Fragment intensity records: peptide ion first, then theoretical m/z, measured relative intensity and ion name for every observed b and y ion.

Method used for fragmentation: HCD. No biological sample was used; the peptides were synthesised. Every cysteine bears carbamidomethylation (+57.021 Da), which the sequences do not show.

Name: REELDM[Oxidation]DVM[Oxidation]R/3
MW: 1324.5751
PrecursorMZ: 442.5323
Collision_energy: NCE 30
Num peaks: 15
175.119 31 y1
211.115 2 y3^2+
268.628 2 y4^2+
286.151 13 b2
322.154 39 y2
322.156 39 b5^2+
342.146 3 y5^2+
415.194 98 b3
528.278 43 b4
536.250 43 y4
643.305 100 b5
683.285 10 y5
790.340 2 b6
798.312 6 y6
905.367 13 b7

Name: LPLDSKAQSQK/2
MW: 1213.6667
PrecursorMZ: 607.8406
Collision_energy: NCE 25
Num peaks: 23
147.113 4 y1
211.144 12 b2
275.171 1 y2
324.228 5 b3
362.203 5 y3
439.255 9 b4
446.230 1 y8^2+
490.262 3 y4
502.772 11 y9^2+
526.287 4 b5
534.788 1 b10^2+
551.299 100 y10^2+
561.299 7 y5
654.382 3 b6
689.394 2 y6
725.419 2 b7
776.426 11 y7
853.478 3 b8
891.453 15 y8
940.510 2 b9
1004.537 16 y9
1068.568 4 b10
1101.590 4 y10

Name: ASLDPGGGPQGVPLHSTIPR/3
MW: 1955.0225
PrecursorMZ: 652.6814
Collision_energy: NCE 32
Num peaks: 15
159.076 23 b2
175.119 4 y1
272.172 17 y2
355.701 12 y6^2+
387.187 21 b4
460.769 15 y8^2+
486.303 4 y4
573.336 21 y5
679.881 5 y13^2+
708.391 10 y14^2+
710.394 15 y6
736.902 21 y15^2+
785.428 95 y16^2+
920.531 100 y8
1076.621 14 y10

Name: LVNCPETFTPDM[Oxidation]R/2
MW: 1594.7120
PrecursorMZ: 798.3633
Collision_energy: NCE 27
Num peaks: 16
213.160 18 b2
322.154 23 y2
327.203 21 b3
487.233 17 b4
534.234 39 y4
555.250 15 y9^2+
635.266 36 y10^2+
635.282 36 y5
692.287 4 y11^2+
741.821 3 y12^2+
782.350 14 y6
883.398 16 y7
1012.440 6 y8
1109.493 100 y9
1269.524 12 y10
1383.567 15 y11

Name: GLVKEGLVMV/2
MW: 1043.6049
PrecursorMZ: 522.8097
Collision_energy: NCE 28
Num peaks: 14
118.086 20 y1
171.113 5 b2
249.127 47 y2
270.181 3 b3
348.195 2 y3
398.276 2 b4
398.750 1 b8^2+
527.319 36 b5
584.340 3 b6
697.424 32 b7
775.438 9 y7
796.493 100 b8
874.507 9 y8
927.533 21 b9

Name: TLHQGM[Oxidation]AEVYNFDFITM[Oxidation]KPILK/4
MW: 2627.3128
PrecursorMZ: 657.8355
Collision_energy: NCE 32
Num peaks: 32
147.113 73 y1
187.144 51 y3^2+
215.139 19 b2
260.197 38 y2
342.660 27 b6^2+
352.198 20 b3
373.236 5 y6^2+
378.179 30 b7^2+
423.760 7 y7^2+
442.700 59 b8^2+
470.334 72 y4
480.257 11 b4
492.234 17 b9^2+
537.278 19 b5
553.836 25 y9^2+
598.429 20 y5
611.349 24 y10^2+
684.313 53 b6
684.883 47 y11^2+
741.905 88 y12^2+
745.464 14 y6
755.350 54 b7
823.437 98 y13^2+
846.512 69 y7
872.971 49 y14^2+
884.393 100 b8
937.492 8 y15^2+
959.596 28 y8
983.461 42 b9
1106.664 19 y9
1221.691 28 y10
1368.760 9 y11

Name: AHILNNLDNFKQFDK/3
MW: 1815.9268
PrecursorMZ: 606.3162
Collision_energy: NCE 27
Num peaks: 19
147.113 72 y1
209.103 100 b2
262.140 8 y2
322.187 36 b3
333.184 7 y5^2+
409.208 11 y3
463.740 9 y7^2+
537.267 21 y4
549.314 7 b5
576.793 7 b10^2+
577.796 7 y9^2+
663.357 27 b6
665.362 14 y5
691.839 19 y11^2+
748.381 46 y12^2+
804.923 60 y13^2+
812.430 8 y6
926.473 9 y7
1041.500 17 y8

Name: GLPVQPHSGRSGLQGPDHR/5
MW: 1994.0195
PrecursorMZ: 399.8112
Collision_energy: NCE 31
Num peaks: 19
156.593 4 y2^2+
171.113 11 b2
175.119 27 y1
262.632 8 y4^2+
291.143 6 y5^2+
312.178 100 y2
372.868 4 b11^3+
422.881 1 y12^3+
427.205 8 y3
468.568 10 y13^3+
500.919 7 y14^3+
524.258 10 y4
558.799 5 b11^2+
581.279 15 y5
590.302 3 y11^2+
633.819 24 y12^2+
702.348 11 y13^2+
709.338 2 y6
750.874 12 y14^2+

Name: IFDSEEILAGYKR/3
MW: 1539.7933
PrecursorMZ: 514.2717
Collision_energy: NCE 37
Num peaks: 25
175.119 25 y1
261.160 7 b2
262.153 1 y4^2+
297.672 4 y5^2+
303.214 6 y2
354.214 3 y6^2+
376.187 3 b3
410.756 3 y7^2+
466.277 9 y3
475.277 3 y8^2+
523.299 49 y4
539.798 2 y9^2+
583.314 6 y10^2+
592.261 1 b5
594.336 89 y5
640.828 6 y11^2+
707.420 100 y6
714.362 2 y12^2+
721.304 4 b6
820.504 43 y7
834.388 1 b7
949.547 32 y8
1078.589 9 y9
1165.621 10 y10
1280.648 3 y11

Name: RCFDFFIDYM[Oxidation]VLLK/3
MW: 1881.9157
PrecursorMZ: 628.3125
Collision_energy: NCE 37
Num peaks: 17
147.113 12 y1
260.197 11 y2
290.121 1 b4^2+
317.139 3 b2
373.281 11 y3
464.207 4 b3
472.349 9 y4
551.245 1 b8^2+
579.234 100 b4
619.385 6 y5
726.303 82 b5
782.448 10 y6
873.371 58 b6
897.475 26 y7
986.455 2 b7
1010.559 7 y8
1101.482 10 b8

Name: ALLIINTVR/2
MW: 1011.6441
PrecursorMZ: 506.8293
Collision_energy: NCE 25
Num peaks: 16
175.119 3 y1
185.128 54 b2
274.187 2 y2
298.213 52 b3
301.685 2 y5^2+
358.227 2 y6^2+
375.235 4 y3
411.297 17 b4
414.769 21 y7^2+
471.311 2 y8^2+
489.278 31 y4
524.381 3 b5
602.362 100 y5
715.446 76 y6
828.530 62 y7
941.614 1 y8

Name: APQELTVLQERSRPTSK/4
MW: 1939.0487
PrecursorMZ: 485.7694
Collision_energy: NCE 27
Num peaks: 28
147.113 10 y1
169.097 46 b2
277.831 5 y7^3+
297.156 7 b3
401.226 12 y10^3+
416.243 3 y7^2+
426.198 17 b4
432.245 3 y4
434.249 20 y11^3+
467.932 59 y12^3+
480.765 4 y8^2+
503.611 3 b13^3+
505.626 47 y13^3+
539.282 10 b5
544.794 22 y9^2+
548.641 29 y14^3+
569.644 1 b15^3+
591.327 49 y15^3+
598.655 4 b16^3+
601.336 100 y10^2+
623.678 82 y16^3+
640.330 5 b6
650.870 69 y11^2+
701.394 90 y12^2+
739.398 2 b7
757.936 30 y13^2+
822.457 19 y14^2+
886.487 4 y15^2+

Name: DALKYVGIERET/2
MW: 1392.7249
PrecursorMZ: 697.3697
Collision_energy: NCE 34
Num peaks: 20
120.066 1 y1
187.071 29 b2
300.155 14 b3
405.209 11 y3
428.250 7 b4
534.252 8 y4
547.796 25 y9^2+
591.314 22 b5
604.338 5 y10^2+
637.841 3 b11^2+
639.856 3 y11^2+
647.336 8 y5
690.382 8 b6
704.357 73 y6
747.404 1 b7
803.426 68 y7
860.488 1 b8
966.489 100 y8
1094.584 23 y9
1207.668 2 y10

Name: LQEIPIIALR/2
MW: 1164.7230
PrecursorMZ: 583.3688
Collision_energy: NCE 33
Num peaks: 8
175.119 18 y1
242.150 49 b2
371.193 45 b3
472.324 6 y4
484.277 12 b4
682.461 100 y6
795.545 15 y7
924.588 48 y8